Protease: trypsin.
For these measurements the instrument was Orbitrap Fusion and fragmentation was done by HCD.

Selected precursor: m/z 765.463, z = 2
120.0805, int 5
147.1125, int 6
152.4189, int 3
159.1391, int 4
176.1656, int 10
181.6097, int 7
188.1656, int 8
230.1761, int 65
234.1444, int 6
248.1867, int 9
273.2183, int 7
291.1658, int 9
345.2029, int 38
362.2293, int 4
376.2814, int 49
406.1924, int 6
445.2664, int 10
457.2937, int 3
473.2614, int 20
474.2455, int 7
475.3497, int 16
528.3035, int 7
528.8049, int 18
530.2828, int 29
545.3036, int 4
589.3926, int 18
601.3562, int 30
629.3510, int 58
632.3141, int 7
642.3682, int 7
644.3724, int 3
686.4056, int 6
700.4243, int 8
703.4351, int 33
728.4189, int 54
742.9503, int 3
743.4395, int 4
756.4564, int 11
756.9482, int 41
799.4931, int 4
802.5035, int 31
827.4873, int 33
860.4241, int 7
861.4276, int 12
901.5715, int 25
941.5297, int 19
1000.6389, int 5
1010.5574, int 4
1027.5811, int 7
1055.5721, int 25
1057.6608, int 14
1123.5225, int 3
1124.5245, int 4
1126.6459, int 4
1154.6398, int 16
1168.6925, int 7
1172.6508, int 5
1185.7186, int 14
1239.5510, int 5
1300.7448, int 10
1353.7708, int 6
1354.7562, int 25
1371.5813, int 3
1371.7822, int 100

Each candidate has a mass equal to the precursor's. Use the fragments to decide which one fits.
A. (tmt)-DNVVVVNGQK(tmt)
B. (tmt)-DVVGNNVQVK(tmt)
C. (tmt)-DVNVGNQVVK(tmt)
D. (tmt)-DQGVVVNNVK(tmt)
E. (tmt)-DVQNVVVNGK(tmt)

D
b and y ions with a match: 5 for A, 6 for B, 6 for C, 18 for D and 4 for E.

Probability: 0.99
Annotation: 376.2814 -> y1+ +K(tmt) | 475.3497 -> y2+ +V | 589.3926 -> y3+ +N | 703.4351 -> y4+ +N | 802.5035 -> y5+ +V | 901.5715 -> y6+ +V | 1000.6389 -> y7+ +V | 1057.6608 -> y8+ +G | 1185.7186 -> y9+ +Q | 345.2029 -> b1+ +(tmt)-D | 473.2614 -> b2+ +Q | 530.2828 -> b3+ +G | 629.3510 -> b4+ +V | 728.4189 -> b5+ +V | 827.4873 -> b6+ +V | 941.5297 -> b7+ +N | 1055.5721 -> b8+ +N | 1154.6398 -> b9+ +V | 686.4056 -> y4-NH3+ | 1168.6925 -> y9-NH3+ | 445.2664 -> a2+ | 601.3562 -> a4+ | 700.4243 -> a5+ | 799.4931 -> a6+ | 1027.5811 -> a8+ | 1126.6459 -> a9+ | 756.4564 -> p-H2O++ | 756.9482 -> p-NH3++